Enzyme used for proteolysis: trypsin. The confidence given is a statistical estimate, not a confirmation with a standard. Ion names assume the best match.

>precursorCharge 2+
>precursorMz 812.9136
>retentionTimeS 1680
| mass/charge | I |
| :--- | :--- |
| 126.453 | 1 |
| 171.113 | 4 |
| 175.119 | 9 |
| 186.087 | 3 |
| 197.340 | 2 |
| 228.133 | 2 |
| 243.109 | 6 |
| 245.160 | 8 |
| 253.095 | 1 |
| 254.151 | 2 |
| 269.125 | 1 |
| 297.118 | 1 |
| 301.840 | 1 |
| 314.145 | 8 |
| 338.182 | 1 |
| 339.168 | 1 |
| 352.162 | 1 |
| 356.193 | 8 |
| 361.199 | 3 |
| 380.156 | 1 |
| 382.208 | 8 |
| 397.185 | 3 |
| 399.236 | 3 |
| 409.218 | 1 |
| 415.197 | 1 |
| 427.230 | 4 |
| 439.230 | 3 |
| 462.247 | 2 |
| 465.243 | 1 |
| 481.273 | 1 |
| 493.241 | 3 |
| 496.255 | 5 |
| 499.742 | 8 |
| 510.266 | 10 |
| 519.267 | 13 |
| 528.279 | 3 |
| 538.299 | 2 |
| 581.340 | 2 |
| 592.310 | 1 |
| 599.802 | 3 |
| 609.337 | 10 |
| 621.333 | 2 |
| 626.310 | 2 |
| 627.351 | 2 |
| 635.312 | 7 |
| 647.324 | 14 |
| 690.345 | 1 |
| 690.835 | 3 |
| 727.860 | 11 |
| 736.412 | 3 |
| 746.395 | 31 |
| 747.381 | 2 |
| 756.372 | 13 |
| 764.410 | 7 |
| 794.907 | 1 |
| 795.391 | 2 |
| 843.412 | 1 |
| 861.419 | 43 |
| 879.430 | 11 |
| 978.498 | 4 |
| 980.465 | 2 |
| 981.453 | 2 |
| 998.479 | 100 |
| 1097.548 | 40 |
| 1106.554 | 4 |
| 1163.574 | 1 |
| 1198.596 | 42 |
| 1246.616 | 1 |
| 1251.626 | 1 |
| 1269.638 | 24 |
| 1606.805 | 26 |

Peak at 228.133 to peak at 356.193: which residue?
The difference is 128.060, which corresponds to glutamine (Q), residue mass 128.059.

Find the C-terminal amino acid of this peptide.
R = arginine.

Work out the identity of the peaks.
b2 171.113
y1 175.119
GQ internal 186.087
b3 228.133
GGQ internal 243.109
HD internal 253.095
GGQA internal 314.145
b4-H2O 338.182
b4-NH3 339.168
VHD internal 352.162
b4 356.193
y2 361.199
a5 399.236
b5-H2O 409.218
b5 427.230
y3 462.247
y8 2+ 499.742
b6-H2O 510.266
y4 519.267
b6 528.279
y10 2+ 599.802
b7-H2O 609.337
y11-H2O 2+ 626.310
b7 627.351
y5 647.324
y12-H2O 2+ 690.345
y12-NH3 2+ 690.835
y13 2+ 727.860
a8 736.412
y6 746.395
b8-NH3 747.381
y14 2+ 756.372
b8 764.410
y7-H2O 843.412
y7 861.419
b9 879.430
b10 978.498
y8-H2O 980.465
y8-NH3 981.453
y8 998.479
y9 1097.548
b11 1106.554
b12 1163.574
y10 1198.596
b13-H2O 1246.616
y11-H2O 1251.626
y11 1269.638

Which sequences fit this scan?
#1 LGGQATVHDVQGTWR | 99%

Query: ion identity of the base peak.
The ion at m/z 998.479 is y8, corresponding to the last 8 residues (HDVQGTWR), charge 1+.